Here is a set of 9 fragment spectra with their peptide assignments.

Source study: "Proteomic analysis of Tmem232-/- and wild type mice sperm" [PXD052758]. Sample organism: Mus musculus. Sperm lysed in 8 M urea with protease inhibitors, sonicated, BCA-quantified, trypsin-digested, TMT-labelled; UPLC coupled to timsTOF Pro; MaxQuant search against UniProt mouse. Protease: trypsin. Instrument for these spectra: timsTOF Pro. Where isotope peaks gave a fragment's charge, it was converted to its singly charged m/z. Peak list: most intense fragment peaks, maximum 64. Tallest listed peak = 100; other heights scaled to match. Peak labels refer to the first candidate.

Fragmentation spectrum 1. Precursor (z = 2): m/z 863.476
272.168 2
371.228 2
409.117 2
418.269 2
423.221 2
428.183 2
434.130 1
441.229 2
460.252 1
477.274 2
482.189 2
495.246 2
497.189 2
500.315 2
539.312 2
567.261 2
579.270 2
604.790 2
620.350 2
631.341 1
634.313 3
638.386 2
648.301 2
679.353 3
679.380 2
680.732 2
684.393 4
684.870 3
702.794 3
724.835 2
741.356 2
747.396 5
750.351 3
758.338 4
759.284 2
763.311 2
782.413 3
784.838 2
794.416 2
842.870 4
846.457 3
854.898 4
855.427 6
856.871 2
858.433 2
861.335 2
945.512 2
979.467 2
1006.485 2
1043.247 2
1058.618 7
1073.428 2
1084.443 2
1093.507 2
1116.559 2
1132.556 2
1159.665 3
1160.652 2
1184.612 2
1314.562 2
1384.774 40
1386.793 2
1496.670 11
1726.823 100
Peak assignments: 1384.774 -> y13, 1058.618 -> y10, 747.396 -> y7, 1159.665 -> y11, 634.313 -> y6, 846.457 -> y8, 638.386 -> PQTLVV internal, 539.312 -> PQTLV internal, 272.168 -> y2
Peptide: NAGVPQTLVVITSSSPR, strong
Protein match: Collagen alpha-5(VI) chain (Col6a5, A6H584)
Position in protein: 1136-1152
Stretches of unproven order: N1-V4, P5-Q6, L8-V9, T12-S15, P16-R17

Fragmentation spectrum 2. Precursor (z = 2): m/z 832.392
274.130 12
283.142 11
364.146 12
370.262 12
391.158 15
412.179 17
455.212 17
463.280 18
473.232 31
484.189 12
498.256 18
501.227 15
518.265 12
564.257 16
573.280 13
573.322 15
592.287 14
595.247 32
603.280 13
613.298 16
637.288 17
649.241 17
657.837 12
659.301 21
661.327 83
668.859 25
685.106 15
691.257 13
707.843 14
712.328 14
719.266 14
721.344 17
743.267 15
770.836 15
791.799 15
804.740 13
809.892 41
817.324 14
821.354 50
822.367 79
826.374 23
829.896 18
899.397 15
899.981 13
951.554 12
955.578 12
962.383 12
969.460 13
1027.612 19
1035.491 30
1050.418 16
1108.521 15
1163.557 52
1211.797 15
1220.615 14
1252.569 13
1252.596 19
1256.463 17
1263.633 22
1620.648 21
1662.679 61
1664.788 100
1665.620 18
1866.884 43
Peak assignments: 661.327 -> y5, 1163.557 -> y9, 821.354 -> y6, 473.232 -> a5, 1035.491 -> y8, 501.227 -> b5, 712.328 -> b7-H2O
Peptide: SEGQVQTLC[Carbamidomethyl]PEYPR, strong
Protein match: P2X purinoceptor 7 (P2rx7, Q9Z1M0)
Position in protein: 111-124
Stretches of unproven order: S1-V5, T7-L8, P10-R14

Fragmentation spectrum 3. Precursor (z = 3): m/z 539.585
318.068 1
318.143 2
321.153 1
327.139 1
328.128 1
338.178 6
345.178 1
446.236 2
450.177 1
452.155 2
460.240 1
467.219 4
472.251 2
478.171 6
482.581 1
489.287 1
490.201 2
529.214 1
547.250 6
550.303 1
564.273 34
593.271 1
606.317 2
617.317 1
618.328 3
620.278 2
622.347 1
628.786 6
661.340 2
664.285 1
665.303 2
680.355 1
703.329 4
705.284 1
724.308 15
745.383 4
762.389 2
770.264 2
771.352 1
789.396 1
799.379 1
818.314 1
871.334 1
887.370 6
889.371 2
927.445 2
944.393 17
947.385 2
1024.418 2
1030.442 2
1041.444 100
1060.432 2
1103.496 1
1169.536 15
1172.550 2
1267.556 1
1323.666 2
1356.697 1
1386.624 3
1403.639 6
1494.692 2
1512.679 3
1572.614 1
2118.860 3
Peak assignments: 1041.444 -> y8, 564.273 -> y4, 944.393 -> y7, 724.308 -> y5, 1169.536 -> y9, 1403.639 -> y11, 547.250 -> y4-NH3, 478.171 -> PGYC[Carbamidomethyl] internal, 628.786 -> y10++, 887.370 -> y6, 338.178 -> y2, 467.219 -> y3, 1386.624 -> y11-NH3, 1024.418 -> y8-NH3, 318.143 -> PGY internal, 620.278 -> y10-NH3++, 446.236 -> KPGY internal, 321.153 -> y2-NH3
Peptide: NVFSKPGYC[Carbamidomethyl]PEYR, very strong
Protein match: WAP four-disulfide core domain protein 15B (Wfdc15b, Q9JHY4)
Position in protein: 28-40
Stretches of unproven order: N1-V2, Y12-R13

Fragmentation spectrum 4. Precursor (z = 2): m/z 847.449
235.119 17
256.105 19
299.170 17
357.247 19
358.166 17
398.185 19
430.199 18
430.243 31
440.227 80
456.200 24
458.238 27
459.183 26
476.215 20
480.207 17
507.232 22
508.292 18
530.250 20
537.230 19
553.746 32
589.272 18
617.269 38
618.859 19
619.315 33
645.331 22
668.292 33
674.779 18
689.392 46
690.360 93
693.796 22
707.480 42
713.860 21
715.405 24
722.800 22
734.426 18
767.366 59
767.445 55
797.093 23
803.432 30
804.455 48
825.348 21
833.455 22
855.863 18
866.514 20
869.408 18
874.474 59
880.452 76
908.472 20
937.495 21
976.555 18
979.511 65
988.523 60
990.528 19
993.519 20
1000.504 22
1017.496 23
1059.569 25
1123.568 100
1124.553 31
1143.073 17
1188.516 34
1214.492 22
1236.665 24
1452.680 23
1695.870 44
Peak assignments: 1123.568 -> y11, 440.227 -> b4-H2O, 880.452 -> y8, 979.511 -> y9, 767.366 -> y7, 430.243 -> a4, 458.238 -> b4, 1236.665 -> y12, 530.250 -> y5-NH3
Peptide: ALSWLGSVIGYSDGLR, strong
Protein match: E3 ubiquitin-protein ligase UBR2 (Ubr2, Q6WKZ8)
Position in protein: 317-332
Stretches of unproven order: A1-W4, G6-S7, G10-R16

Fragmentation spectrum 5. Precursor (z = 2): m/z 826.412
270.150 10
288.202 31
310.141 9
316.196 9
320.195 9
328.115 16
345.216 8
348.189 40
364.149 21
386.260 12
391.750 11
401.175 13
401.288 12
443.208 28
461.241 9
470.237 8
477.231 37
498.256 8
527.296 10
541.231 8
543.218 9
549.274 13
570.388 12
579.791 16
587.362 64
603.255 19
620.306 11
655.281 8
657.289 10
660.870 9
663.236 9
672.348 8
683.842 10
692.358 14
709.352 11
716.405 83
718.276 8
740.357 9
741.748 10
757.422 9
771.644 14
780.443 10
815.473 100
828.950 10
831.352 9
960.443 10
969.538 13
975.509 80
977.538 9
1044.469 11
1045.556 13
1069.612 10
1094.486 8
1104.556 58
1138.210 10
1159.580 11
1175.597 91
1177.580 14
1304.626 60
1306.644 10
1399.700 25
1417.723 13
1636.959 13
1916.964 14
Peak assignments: 815.473 -> y6, 1175.597 -> y9, 716.405 -> y5, 975.509 -> y7, 587.362 -> y4, 1304.626 -> y10, 1104.556 -> y8, 348.189 -> b3, 477.231 -> b4, 288.202 -> y2, 1399.700 -> y11-H2O, 579.791 -> y9-NH3++, 1417.723 -> y11, 401.288 -> y3, 709.352 -> y11++, 320.195 -> a3
Peptide: AYLEAEC[Carbamidomethyl]VEWLLR, very strong
Protein match: H-2 class I histocompatibility antigen, Q10 alpha chain (H2-Q10, P01898)
Position in protein: 182-194
Stretches of unproven order: A1-Y2, L12-R13

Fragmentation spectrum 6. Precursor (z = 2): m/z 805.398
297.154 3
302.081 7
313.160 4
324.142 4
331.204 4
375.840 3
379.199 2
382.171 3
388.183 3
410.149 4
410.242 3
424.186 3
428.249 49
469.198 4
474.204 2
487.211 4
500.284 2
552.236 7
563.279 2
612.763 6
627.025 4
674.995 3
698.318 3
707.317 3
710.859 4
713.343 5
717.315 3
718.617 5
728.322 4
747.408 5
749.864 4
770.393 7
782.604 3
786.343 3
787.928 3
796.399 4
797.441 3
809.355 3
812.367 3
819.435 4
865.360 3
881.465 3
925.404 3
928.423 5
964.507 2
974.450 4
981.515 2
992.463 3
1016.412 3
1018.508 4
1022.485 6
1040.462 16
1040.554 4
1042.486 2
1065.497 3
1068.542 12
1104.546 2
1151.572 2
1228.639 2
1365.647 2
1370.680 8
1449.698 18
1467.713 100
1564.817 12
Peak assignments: 1467.713 -> y15, 428.249 -> y4, 1449.698 -> y15-H2O, 1068.542 -> y10, 1370.680 -> y14, 331.204 -> y3, 796.399 -> parent-H2O++, 410.242 -> y4-H2O, 297.154 -> b4, 981.515 -> y9, 1151.572 -> y11-H2O
Peptide: AAPGSGTSTFSFAPPSK, strong
Protein match: Nuclear pore complex protein Nup214 (Nup214, Q80U93)
Position in protein: 509-525
Stretches of unproven order: S5-T7, T9-A13, P15-K17

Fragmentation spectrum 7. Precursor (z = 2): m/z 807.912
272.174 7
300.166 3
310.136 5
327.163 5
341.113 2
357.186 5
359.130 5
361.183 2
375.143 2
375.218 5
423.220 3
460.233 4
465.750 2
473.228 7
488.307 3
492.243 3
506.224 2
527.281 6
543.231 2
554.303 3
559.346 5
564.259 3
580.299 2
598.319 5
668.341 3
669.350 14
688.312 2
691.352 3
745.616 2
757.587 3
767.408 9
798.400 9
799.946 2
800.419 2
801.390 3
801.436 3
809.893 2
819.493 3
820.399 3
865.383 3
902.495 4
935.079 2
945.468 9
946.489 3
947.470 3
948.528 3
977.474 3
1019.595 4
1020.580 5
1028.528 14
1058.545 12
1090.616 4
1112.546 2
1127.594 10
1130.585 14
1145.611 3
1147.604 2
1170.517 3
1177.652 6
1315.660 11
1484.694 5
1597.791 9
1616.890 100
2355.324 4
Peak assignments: 1028.528 -> y8, 1315.660 -> y11, 1127.594 -> y9, 767.408 -> y6, 272.174 -> a2, 1484.694 -> y12-NH3, 357.186 -> b3, 668.341 -> y5, 554.303 -> y4, 947.470 -> b8, 300.166 -> b2
Peptide: IWGMVNFVNMIYK, very strong
Protein match: Disintegrin and metalloproteinase domain-containing protein 7 (Adam7, O35227)
Position in protein: 226-238
Stretches of unproven order: I1-W2, N6-F7, M10-K13

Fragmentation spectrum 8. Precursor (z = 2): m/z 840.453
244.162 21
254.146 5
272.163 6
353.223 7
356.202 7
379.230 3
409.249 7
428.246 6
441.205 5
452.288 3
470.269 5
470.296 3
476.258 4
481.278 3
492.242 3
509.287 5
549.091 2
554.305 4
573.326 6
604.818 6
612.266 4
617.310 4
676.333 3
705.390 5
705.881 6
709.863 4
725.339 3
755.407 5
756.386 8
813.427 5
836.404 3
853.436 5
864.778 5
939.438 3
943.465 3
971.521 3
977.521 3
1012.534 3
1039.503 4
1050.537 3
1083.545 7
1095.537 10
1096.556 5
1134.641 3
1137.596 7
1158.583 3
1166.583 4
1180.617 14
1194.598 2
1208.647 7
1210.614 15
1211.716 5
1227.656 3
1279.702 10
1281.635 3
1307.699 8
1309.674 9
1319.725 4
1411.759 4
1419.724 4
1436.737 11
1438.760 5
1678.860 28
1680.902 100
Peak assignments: 244.162 -> y2, 1210.614 -> y10, 1436.737 -> b13, 1279.702 -> a12, 1307.699 -> b12, 1208.647 -> b11, 604.818 -> b11++, 705.881 -> y12++, 709.863 -> b13-H2O++, 1419.724 -> b13-NH3, 452.288 -> b5-H2O, 470.296 -> b5
Peptide: GVISLSLNTHWVEPK, strong
Protein match: Lactase/phlorizin hydrolase (Lct, F8VPT3)
Position in protein: 1121-1135
Stretches of unproven order: G1-I3, S4-L5, S6-W11, P14-K15

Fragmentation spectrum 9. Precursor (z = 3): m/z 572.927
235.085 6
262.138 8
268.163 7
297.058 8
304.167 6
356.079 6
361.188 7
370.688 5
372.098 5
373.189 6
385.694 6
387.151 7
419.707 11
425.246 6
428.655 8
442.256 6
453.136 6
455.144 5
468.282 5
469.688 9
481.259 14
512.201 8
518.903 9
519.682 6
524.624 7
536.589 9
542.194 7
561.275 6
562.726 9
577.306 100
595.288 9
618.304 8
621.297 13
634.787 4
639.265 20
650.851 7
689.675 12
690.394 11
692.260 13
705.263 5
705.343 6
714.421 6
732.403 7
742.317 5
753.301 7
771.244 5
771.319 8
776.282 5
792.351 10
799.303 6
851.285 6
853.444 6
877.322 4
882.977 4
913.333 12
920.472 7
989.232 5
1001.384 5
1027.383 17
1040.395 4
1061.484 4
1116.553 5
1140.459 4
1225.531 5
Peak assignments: 577.306 -> y5, 639.265 -> b6, 1027.383 -> b9, 913.333 -> b8, 690.394 -> y6, 268.163 -> LPG internal, 799.303 -> b7, 235.085 -> b4++, 1140.459 -> b10, 1061.484 -> y9-NH3
Peptide: C[Carbamidomethyl]GNHAVC[Carbamidomethyl]NNLPGTFR, strong
Protein match: Nidogen-1 (Nid1, P10493)
Position in protein: 719-733
Stretches of unproven order: C1-H4, A5-V6, P11-R15